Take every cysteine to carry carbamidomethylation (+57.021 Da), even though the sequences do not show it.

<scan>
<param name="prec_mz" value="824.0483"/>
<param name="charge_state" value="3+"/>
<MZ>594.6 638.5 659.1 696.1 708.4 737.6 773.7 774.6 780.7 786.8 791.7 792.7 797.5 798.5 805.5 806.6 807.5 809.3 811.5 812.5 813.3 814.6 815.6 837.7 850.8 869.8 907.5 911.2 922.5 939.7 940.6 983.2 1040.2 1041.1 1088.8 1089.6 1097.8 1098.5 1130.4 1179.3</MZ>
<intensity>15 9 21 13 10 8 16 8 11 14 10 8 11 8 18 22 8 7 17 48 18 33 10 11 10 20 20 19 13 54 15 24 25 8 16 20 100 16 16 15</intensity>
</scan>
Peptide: IYDNSGFQNDEPVPREPMYAK (secure, 99%)
Mods: none
Molecular formula: C109H160N28O36S
Precursor mass error: -1.6 ppm
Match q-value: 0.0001
Observed mass: 2469.123 Da
Ions assigned: 594.6 y10++, 659.1 y11++, 773.7 y13++, 797.5 b7, 798.5 b7 iso1, 837.7 y14++, 907.5 b8-H2O, 911.2 y15++, 922.5 b16-H2O++, 939.7 y16++, 983.2 y17++, 1040.2 y18++, 1097.8 y19++, 1179.3 y20++

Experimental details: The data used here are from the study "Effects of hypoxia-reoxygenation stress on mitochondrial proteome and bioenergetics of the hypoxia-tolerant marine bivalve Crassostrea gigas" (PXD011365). The sample originates from Magallana gigas. Sample conditions: material: gill mitochondria; extract: phosphoprotein-enriched mitochondrial proteins. Digestion was done with trypsin. MS2 resolution: low (0.5 m/z tolerance).